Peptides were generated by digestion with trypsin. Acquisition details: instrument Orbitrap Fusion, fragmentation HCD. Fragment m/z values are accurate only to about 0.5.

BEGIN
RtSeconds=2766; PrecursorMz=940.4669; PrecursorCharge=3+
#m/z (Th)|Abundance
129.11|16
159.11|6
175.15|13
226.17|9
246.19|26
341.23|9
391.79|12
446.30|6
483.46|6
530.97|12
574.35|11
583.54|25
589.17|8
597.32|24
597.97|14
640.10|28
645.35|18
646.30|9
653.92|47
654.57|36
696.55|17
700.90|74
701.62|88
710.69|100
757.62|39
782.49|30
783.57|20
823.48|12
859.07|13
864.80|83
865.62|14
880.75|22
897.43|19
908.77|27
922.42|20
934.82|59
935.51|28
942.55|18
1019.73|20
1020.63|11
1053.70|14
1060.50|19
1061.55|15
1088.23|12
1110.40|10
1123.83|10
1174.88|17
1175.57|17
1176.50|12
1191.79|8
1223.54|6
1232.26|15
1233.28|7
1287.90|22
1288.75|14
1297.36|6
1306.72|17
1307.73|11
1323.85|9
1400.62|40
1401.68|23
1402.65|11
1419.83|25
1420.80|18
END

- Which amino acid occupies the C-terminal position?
  R (arginine).

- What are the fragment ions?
    159.11 W immonium
  175.15 y1
  246.19 y2
  391.79 y7²⁺
  446.30 y4
  530.97 y9²⁺
  574.35 y5
  597.32 b9²⁺
  645.35 y6
  646.30 y6 isotope
  653.92 b10²⁺
  700.90 y12²⁺
  710.69 b11²⁺
  757.62 y13²⁺
  782.49 y7
  864.80 y21³⁺
  880.75 b14²⁺
  897.43 y8
  934.82 parent-H2O³⁺
  1019.73 b16²⁺
  1053.70 y17²⁺
  1060.50 y9
  1061.55 y9 isotope
  1088.23 b17²⁺
  1110.40 y18²⁺
  1123.83 b18²⁺
  1174.88 y19²⁺
  1175.57 y10
  1176.50 y10 isotope
  1232.26 y20²⁺
  1306.72 b10
  1307.73 b10 isotope
  1400.62 y12
  1401.68 y12 isotope
  1419.83 b11
  1420.80 b11 isotope

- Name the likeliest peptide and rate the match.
  LDKDEIRHWILPQDYDHAQAEAR
Confidence in the match: almost certain